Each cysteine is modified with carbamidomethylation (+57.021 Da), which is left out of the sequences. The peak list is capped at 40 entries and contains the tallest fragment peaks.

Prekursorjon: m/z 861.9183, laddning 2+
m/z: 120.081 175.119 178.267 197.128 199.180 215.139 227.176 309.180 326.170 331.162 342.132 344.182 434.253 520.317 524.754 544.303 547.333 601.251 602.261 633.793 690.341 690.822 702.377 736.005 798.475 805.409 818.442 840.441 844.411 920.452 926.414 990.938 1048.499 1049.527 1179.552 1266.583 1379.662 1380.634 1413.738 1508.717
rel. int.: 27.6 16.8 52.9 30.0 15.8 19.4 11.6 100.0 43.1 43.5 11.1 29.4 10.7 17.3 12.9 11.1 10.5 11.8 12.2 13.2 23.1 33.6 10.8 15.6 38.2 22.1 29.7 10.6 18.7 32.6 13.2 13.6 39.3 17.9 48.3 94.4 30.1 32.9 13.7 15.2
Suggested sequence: LTELSMQDEELMKR (prob. 0.99)
Modifications: none | Chemical formula: C71H123N19O26S2 | Precursor mass error: -6.2 ppm | Bond coverage: 9 of 13 | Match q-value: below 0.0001 | Organism: Mus musculus | Observed mass: 1721.822 Da | Residues whose order the peaks leave open: L1-T2, D8-E10, M12-K13
Fragment annotation: y1 = 175.119, y3 = 434.253, y4 = 547.333, y7 = 920.452, y8 = 1048.499, y8++ = 524.754, y9 = 1179.552, y10 = 1266.583, y10++ = 633.793, y11 = 1379.662, y11++ = 690.341, y12 = 1508.717, b2 = 215.139, b3 = 344.182, b5 = 544.303, b2-H2O = 197.128, b3-H2O = 326.170

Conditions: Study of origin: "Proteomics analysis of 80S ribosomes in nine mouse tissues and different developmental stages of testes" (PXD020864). The sample under study is from Mus musculus. Sample conditions: material: kidney; time: adult; extract: 80S ribosome (monosome) proteins. The protease used was trypsin. Fragment spectra were generated by HCD and measured on Orbitrap Fusion Lumos.